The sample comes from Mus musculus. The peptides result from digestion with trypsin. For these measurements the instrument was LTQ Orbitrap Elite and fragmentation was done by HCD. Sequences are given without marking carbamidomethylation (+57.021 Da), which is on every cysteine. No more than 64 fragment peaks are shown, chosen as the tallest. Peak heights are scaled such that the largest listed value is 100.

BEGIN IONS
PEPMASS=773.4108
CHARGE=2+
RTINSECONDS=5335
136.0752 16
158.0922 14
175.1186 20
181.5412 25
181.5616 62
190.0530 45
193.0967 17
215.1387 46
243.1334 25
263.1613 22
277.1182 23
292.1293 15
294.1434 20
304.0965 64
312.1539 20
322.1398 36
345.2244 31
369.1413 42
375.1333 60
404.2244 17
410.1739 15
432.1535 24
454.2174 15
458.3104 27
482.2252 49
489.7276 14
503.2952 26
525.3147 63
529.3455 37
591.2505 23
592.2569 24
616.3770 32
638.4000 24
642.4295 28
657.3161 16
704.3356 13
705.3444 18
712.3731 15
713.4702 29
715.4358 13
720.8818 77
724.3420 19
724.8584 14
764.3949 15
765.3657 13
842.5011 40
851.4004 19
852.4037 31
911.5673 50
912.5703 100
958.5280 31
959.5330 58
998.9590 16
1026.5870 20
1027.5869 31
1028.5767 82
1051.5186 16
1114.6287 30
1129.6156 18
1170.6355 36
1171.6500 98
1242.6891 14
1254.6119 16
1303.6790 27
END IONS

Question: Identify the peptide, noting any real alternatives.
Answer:
  EISSTGEEALALAVR (confidence 99%)

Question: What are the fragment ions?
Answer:
y1-NH3	158.0922
y1	175.1186
a2	215.1387
b2	243.1334
b3-H2O	312.1539
y3	345.2244
y4	458.3104
y5	529.3455
y6	642.4295
y7	713.4702
p-H2O++	764.3949
y8	842.5011
y10	1028.5767
y11	1129.6156
b13-H2O	1254.6119
y13	1303.6790

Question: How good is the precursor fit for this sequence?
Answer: Expected m/z 773.4096; deviation +1.6 ppm.

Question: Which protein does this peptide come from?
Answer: Nucleolar protein 6 (Nol6, Q8R5K4), residues 656 to 670.